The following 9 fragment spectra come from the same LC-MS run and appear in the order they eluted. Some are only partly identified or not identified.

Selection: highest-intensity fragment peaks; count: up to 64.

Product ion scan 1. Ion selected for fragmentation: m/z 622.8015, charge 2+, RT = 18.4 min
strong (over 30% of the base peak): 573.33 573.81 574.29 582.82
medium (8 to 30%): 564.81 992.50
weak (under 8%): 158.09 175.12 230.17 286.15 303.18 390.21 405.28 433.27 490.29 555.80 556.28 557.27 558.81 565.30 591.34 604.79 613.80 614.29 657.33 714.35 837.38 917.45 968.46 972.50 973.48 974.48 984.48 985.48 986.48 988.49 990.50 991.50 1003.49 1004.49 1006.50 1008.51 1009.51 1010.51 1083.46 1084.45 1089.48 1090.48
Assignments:
175.12 → y1 +R
303.18 → y2 +Q
390.21 → y3 +S
574.29 → y5 +PS
433.27 → b1 +[TMTpro]-Q
490.29 → b2 +G
158.09 → y1-17
286.15 → y2-17
556.28 → y5-18
557.27 → y5-17
657.33 → y6-98
714.35 → y7-98
573.33 → b3-98
837.38 → b5-18
972.50 → b7-98
405.28 → a1
573.81 → parent-98^2+
613.80 → parent-18^2+
614.29 → parent-17^2+
Candidate: [TMTpro]-QGT[Phospho]PSSQR 0.99
Bonds covered: 6 of 7 | Taxon: Homo sapiens

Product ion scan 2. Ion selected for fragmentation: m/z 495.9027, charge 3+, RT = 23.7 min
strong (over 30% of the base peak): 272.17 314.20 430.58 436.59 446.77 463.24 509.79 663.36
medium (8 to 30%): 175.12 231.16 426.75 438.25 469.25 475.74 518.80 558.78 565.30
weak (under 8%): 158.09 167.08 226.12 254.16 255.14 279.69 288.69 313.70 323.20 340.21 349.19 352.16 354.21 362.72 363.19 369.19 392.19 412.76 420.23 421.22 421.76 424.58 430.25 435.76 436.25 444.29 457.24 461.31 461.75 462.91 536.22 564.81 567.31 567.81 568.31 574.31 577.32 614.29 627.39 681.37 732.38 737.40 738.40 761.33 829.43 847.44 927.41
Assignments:
175.12 → y1 +R
272.17 → y2 +P
536.22 → y4 +PS[Phospho]
761.33 → y6 +PQ
461.31 → b1 +[TMTpro]-R
231.16 → b1^2+
279.69 → b2^2+ +P
363.19 → b3^2+ +S[Phospho]
475.74 → b5^2+ +PQ
158.09 → y1-17
254.16 → y2-18
255.14 → y2-17
438.25 → y4-98
663.36 → y6-98
927.41 → y8-98
627.39 → b3-98
314.20 → b3-98^2+
362.72 → b4-98^2+
426.75 → b5-98^2+
558.78 → b7-98^2+
463.24 → parent-98^3+
226.12 → internal-PQ
Candidate: [TMTpro]-RPS[Phospho]PQPS[Phospho]PR 0.99
Bonds covered: 6 of 8 | Taxon: Homo sapiens

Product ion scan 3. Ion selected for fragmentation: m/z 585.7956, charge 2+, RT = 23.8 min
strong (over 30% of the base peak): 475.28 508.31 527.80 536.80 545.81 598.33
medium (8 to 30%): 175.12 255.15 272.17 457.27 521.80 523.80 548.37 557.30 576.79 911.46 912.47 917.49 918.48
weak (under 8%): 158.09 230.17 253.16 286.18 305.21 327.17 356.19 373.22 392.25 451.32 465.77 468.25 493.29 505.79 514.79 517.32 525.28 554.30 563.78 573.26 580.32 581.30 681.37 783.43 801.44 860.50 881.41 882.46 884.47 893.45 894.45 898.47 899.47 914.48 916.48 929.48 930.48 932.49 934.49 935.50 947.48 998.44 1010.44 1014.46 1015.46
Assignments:
175.12 → y1 +R
272.17 → y2 +P
373.22 → y3 +T
598.33 → y5 +PQ
392.25 → b1 +[TMTpro]-S
573.26 → b2 +T[Phospho]
158.09 → y1-17
255.15 → y2-17
356.19 → y3-17
580.32 → y5-18
581.30 → y5-17
681.37 → y6-98
475.28 → b2-98
801.44 → b5-98
881.41 → b5-18
536.80 → parent-98^2+
576.79 → parent-18^2+
327.17 → internal-PQT
305.21 → intact tag
Candidate: [TMTpro]-ST[Phospho]PQTPR 0.98
Bonds covered: 5 of 6 | Taxon: Homo sapiens

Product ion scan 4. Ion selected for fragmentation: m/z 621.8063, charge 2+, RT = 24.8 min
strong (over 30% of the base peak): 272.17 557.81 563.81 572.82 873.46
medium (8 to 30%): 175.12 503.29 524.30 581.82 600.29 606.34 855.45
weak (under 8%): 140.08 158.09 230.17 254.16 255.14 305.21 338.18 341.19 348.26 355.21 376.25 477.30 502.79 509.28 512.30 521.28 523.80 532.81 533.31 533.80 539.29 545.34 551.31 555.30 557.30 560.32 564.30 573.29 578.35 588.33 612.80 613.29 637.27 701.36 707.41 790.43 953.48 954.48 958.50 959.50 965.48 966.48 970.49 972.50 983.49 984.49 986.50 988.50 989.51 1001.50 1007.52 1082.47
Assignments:
175.12 → y1 +R
272.17 → y2 +P
637.27 → y5 +PST[Phospho]
376.25 → b1 +[TMTpro]-A
477.30 → b2 +T
606.34 → b3 +E
790.43 → b5 +PS
158.09 → y1-17
254.16 → y2-18
255.14 → y2-17
355.21 → y3-98
539.29 → y5-98
588.33 → b3-18
873.46 → b6-98
348.26 → a1
578.35 → a3
572.82 → parent-98^2+
612.80 → parent-18^2+
613.29 → parent-17^2+
305.21 → intact tag
Candidate: [TMTpro]-ATEPST[Phospho]PR 0.99
Bonds covered: 6 of 7 | Taxon: Homo sapiens

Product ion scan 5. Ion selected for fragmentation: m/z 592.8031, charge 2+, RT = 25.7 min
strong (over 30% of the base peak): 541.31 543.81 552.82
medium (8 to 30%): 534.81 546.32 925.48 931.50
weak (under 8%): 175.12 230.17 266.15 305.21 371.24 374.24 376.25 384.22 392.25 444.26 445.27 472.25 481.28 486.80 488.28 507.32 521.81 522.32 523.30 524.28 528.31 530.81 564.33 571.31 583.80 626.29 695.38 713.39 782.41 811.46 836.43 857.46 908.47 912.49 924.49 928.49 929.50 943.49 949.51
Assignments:
175.12 → y1 +R
444.26 → y4 +PAT
541.31 → y5 +P
713.39 → y7 +AT
523.30 → y5-18
524.28 → y5-17
695.38 → y7-18
445.27 → b2-98
546.32 → b3-98
626.29 → b3-18
811.46 → b6-98
912.49 → b7-98
543.81 → parent-98^2+
583.80 → parent-18^2+
266.15 → internal-PPA
305.21 → intact tag
Candidate: [TMTpro]-S[Phospho]ATPPATR 0.75 or [TMTpro]-SAT[Phospho]PPATR 0.20
Too few site-determining ions to place the modification firmly.
Taxon: Homo sapiens

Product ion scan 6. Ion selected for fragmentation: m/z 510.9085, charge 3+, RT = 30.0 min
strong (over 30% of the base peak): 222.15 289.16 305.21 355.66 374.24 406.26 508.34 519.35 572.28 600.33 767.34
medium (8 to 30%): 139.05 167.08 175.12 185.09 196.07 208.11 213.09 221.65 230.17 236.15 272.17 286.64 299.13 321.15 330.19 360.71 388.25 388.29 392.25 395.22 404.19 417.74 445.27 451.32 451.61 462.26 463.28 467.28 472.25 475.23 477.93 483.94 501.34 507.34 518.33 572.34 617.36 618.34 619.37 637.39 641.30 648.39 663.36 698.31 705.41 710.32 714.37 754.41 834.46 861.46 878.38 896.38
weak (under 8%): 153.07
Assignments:
175.12 → y1 +R
289.16 → y2 +N
404.19 → y3 +D
475.23 → y4 +A
572.28 → y5 +P
286.64 → y5^2+
406.26 → b1 +[TMTpro]-T
519.35 → b2 +I
648.39 → b3 +E
705.41 → b4 +G
641.30 → y6-98
321.15 → y6-98^2+
501.34 → b2-18
861.46 → b6-98
305.21 → intact tag
Candidate: [TMTpro]-TIEGSS[Phospho]PADNR 0.90 or [TMTpro]-TIEGS[Phospho]SPADNR 0.05
Too few site-determining ions to place the modification firmly.
Bonds covered: 9 of 10 | Taxon: Homo sapiens

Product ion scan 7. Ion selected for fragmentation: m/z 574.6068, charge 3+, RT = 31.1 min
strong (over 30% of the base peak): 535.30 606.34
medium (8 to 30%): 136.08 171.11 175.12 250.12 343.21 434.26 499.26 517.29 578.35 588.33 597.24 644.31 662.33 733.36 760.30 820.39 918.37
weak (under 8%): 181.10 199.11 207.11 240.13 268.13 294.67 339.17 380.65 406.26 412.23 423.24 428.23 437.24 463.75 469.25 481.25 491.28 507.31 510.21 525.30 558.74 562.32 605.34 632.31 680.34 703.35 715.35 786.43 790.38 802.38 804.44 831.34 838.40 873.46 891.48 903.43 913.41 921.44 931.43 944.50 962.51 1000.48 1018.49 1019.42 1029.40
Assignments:
175.12 → y1 +R
343.21 → y3 +PA
510.21 → y4 +S[Phospho]
597.24 → y5 +S
760.30 → y6 +Y
380.65 → y6^2+
831.34 → y7 +A
918.37 → y8 +S
1019.42 → y9 +T
558.74 → y10^2+ +P
434.26 → b1 +[TMTpro]-E
535.30 → b2 +T
606.34 → b3 +A
804.44 → b5 +PT
962.51 → b7 +SA
412.23 → y4-98
499.26 → y5-98
662.33 → y6-98
733.36 → y7-98
820.39 → y8-98
921.44 → y9-98
1018.49 → y10-98
517.29 → b2-18
588.33 → b3-18
786.43 → b5-18
873.46 → b6-18
944.50 → b7-18
406.26 → a1
507.31 → a2
578.35 → a3
171.11 → internal-PT-28
181.10 → internal-PT-18
199.11 → internal-PT
136.08 → immonium Y
Candidate: [TMTpro]-ETAPTSAYSS[Phospho]PAR 0.99
Bonds covered: 11 of 12 | Taxon: Homo sapiens

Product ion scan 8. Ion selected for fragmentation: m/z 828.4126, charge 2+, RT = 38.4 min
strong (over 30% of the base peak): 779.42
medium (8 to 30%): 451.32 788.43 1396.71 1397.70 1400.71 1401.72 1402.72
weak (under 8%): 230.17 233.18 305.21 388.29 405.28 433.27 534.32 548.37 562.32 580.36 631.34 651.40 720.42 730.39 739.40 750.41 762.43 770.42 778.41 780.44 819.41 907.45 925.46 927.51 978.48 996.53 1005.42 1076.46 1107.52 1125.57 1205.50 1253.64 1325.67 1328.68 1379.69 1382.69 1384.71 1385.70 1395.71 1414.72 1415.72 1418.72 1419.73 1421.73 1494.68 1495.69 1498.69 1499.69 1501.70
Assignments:
451.32 → y1 +K[TMTpro]
580.36 → y2 +E
651.40 → y3 +A
780.44 → y4 +E
927.51 → y5 +F
433.27 → b1 +[TMTpro]-Q
562.32 → b2 +E
1005.42 → b5 +S[Phospho]FE
1076.46 → b6 +A
1205.50 → b7 +E
762.43 → y4-18
996.53 → y6-98
1125.57 → y7-98
631.34 → b3-98
778.41 → b4-98
907.45 → b5-98
978.48 → b6-98
1107.52 → b7-98
405.28 → a1
534.32 → a2
779.42 → parent-98^2+
819.41 → parent-18^2+
305.21 → intact tag
Candidate: [TMTpro]-QES[Phospho]FEAEK[TMTpro] 0.99
Bonds covered: 7 of 7 | Taxon: Homo sapiens

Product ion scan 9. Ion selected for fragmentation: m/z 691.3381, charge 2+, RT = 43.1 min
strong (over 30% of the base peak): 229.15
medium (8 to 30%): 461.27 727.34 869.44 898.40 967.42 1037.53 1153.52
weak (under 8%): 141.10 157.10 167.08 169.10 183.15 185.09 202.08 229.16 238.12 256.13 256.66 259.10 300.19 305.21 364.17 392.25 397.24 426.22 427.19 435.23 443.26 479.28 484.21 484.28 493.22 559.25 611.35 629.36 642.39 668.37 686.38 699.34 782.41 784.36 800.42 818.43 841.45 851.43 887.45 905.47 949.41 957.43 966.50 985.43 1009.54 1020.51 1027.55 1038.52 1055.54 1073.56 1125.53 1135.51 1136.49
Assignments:
229.15 → y2 +PL
300.19 → y3 +A
397.24 → y4 +P
484.28 → y5 +S
392.25 → b1 +[TMTpro]-S
559.25 → b2 +S[Phospho]
727.34 → b4 +PA
784.36 → b5 +G
898.40 → b6 +N
985.43 → b7 +S
1153.52 → b9 +PA
461.27 → b2-98
629.36 → b4-98
686.38 → b5-98
800.42 → b6-98
887.45 → b7-98
967.42 → b7-18
1055.54 → b9-98
1135.51 → b9-18
1136.49 → b9-17
699.34 → a4
957.43 → a7
1125.53 → a9
141.10 → internal-PA-28
157.10 → internal-SP-28
167.08 → internal-SP-18
169.10 → internal-PA
185.09 → internal-SP
202.08 → internal-NS
238.12 → internal-SPA-18
256.13 → internal-SPA
259.10 → internal-GNS
427.19 → internal-PAGNS
305.21 → intact tag
Candidate: [TMTpro]-SS[Phospho]PAGNSPAPL 0.99
Bonds covered: 8 of 10

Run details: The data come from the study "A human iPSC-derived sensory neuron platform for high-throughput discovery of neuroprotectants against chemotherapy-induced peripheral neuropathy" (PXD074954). The specimen is from Homo sapiens. SDS lysis, reduction/alkylation, methanol/chloroform precipitation, Lys-C/trypsin digestion, Fe-NTA phosphopeptide enrichment, TMTpro 18plex labelling, high-pH reversed-phase fractionation into 24 fractions, LC-MS/MS on Orbitrap Ascend. Sample conditions: run type: fraction series; extract: Fe-NTA phosphopeptide enrichment; fraction: 19. The proteins had been digested by trypsin. MS instrument: Orbitrap Ascend | fragmentation: HCD.